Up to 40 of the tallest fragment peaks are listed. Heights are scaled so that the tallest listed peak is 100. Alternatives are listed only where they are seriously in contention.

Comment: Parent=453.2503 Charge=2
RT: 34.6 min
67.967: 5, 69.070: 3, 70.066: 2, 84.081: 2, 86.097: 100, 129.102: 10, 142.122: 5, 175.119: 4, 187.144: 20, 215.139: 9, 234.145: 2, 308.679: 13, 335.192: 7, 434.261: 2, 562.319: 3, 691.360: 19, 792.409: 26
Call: ITEQVTSK
Probability correct: 99%
Modified residues: none
Elemental formula: C38H68N10O15
Calculated monoisotopic mass: 904.4866 Da
Error: -0.6 ppm
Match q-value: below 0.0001
Protein: Flagellar hook-associated protein FlgL (flgL, Q88ES3)
Measured neutral mass: 904.486 Da
Stretches of unproven order: S7-K8
Peak identities:
immonium K-NH3 84.08
immonium L/I 86.10
y1-H2O 129.10
a2 187.14
b2 215.14
y2 234.15
y3 335.19
y4 434.26
y5 562.32
y6 691.36
y7 792.41

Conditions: organism=Pseudomonas putida KT2440. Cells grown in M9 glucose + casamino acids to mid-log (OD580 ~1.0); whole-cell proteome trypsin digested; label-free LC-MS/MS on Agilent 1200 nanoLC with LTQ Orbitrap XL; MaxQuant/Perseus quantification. The sample: strain: PaW85 (KT2440 isogenic); material: whole cells; genotype: wild type; medium: M9 glucose + casamino acids; time: mid-log phase. enzyme=trypsin. Acquisition was done on LTQ Orbitrap XL.